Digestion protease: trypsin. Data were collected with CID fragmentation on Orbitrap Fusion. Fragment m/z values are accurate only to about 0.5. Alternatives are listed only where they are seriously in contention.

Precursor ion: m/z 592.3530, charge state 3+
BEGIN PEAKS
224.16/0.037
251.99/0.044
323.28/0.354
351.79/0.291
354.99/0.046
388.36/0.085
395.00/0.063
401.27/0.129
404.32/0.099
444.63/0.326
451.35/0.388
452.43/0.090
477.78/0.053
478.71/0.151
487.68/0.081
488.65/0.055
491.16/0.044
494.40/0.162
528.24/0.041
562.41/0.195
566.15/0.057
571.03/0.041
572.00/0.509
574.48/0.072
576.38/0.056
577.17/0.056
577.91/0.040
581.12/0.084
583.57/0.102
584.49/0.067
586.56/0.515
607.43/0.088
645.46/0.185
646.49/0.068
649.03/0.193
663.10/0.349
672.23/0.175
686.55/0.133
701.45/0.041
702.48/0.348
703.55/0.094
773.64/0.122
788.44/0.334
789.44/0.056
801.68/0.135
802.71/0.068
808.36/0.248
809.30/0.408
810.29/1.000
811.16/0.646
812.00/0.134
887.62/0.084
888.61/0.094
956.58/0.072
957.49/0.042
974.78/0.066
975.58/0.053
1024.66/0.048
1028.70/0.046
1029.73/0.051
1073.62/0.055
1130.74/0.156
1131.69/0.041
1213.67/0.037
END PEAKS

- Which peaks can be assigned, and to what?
  323.28: y2(2+); 351.79: y3(2+); 395.00: b5(2+); 401.27: y4(2+); 404.32: b1; 444.63: b6(2+) or y5(2+); 451.35: y1; 452.43: y1 iso1; 487.68: b7(2+); 494.40: y6(2+); 562.41: b3; 586.56: p-H2O(3+); 607.43: y8(2+); 645.46: y2; 646.49: y2 iso1; 663.10: b10(2+); 686.55: y10(2+); 702.48: y3; 703.55: y3 iso1; 788.44: b5; 789.44: b5 iso1; 801.68: y4; 802.71: y4 iso1; 887.62: b6; 888.61: y5; 956.58: b7-H2O; 957.49: b7-H2O iso1; 1073.62: b8; 1130.74: b9; 1131.69: b9 iso1; 1213.67: y8

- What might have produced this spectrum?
  [+304.2071]-VSAPEVSVGH[+57.0215]K[+304.2071]
Confidence: good

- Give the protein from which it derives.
  Neuroblast differentiation-associated protein AHNAK (AHNAK, Q09666), residues 331 to 341.